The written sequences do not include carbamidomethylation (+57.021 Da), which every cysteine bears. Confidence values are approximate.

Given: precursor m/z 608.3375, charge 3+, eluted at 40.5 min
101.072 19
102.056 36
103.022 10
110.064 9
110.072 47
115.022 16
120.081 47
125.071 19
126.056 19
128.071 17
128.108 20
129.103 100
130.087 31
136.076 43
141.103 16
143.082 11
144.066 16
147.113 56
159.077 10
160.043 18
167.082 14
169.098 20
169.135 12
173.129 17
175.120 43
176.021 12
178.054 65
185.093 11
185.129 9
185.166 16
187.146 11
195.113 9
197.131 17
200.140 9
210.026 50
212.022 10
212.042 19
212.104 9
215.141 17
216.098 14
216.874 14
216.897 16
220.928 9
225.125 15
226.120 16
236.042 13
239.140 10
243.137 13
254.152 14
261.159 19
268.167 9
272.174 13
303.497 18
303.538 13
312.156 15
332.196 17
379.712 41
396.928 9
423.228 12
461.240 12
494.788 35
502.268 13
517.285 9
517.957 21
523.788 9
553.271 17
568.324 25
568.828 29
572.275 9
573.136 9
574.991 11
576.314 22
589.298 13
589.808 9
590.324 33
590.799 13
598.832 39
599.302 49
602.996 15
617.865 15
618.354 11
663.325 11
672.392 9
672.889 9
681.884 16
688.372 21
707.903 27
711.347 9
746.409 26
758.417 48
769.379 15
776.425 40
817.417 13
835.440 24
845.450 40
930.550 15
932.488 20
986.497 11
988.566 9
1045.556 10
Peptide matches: {"TGLHARPAALFVQEANK": 0.99}
Molecular formula: C81H131N25O23
Calculated mass: 1821.9850 Da
Precursor mass error: +3.1 ppm
Matched intensity: 38%
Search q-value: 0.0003
Precursor neutral mass: 1821.991 Da
Stretches of unproven order: T1-G2, R6-L10
Annotation: y1 = 147.113 | y2 = 261.159 | y3 = 332.196 | y4 = 461.240 | y5 = 589.298 | y6 = 688.372 | y7 = 835.440 | y12++ = 672.392 | y13++ = 707.903 | y14++ = 776.425 | y14+++ = 517.957 | b2 = 159.077 | b10 = 988.566 | b10++ = 494.788 | b11++ = 568.324 | b12++ = 617.865 | b13++ = 681.884 | b14++ = 746.409 | y1-H2O = 129.103 | y1-NH3 = 130.087 | y5-NH3 = 572.275 | y7-H2O = 817.417 | b3-H2O = 254.152 | b6-H2O = 618.354 | b13-H2O++ = 672.889 | imm. Q = 101.072 | imm. E = 102.056 | imm. H = 110.072 | imm. F = 120.081 | b11++ 13C = 568.828

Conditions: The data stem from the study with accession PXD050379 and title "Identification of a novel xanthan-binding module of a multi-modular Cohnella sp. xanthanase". The sample was sourced from Cohnella sp. Digested with trypsin. Fragmentation: HCD; instrument: Q Exactive HF.